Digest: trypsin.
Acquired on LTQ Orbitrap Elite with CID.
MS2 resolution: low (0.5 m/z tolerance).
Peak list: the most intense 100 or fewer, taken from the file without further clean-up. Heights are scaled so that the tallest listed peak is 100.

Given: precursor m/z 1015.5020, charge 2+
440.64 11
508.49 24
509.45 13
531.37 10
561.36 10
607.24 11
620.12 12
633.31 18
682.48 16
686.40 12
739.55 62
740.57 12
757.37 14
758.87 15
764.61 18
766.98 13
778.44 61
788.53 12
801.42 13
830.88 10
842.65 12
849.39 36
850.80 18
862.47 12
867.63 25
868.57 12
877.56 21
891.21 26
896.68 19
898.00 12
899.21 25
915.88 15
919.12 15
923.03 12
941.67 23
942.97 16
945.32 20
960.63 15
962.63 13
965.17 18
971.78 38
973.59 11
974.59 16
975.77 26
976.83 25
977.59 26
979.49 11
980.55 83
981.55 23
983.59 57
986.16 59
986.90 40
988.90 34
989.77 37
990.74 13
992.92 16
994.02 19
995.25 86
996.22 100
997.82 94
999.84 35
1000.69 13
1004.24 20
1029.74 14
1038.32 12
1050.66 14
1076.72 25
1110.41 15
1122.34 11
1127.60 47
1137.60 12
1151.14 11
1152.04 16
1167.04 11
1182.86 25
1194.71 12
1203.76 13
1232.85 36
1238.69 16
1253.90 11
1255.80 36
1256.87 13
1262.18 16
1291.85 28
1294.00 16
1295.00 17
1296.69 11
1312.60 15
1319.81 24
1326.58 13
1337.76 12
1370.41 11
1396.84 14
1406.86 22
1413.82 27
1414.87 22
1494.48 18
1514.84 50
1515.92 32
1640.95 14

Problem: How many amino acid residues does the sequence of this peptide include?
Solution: Its length is 18 residues.

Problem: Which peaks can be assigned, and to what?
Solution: y4 508.49; y5 682.48; y6 739.55; y7 867.63; y8 980.55; y9 1127.60; y10 1255.80; y11 1326.58; y12 1413.82; y13 1514.84; y17^2 965.17; b10 1050.66; b12 1291.85; y8-18 962.63; b7-18 686.40; b8-18 757.37; y6 iso1 740.57; y7 iso1 868.57; y8 iso1 981.55; y10 iso1 1256.87; y12 iso1 1414.87; y13 iso1 1515.92

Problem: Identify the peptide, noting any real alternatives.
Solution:
1) TIDSVTSAQM(+15.99)LQGC(+71.04)TIFK (fairly high)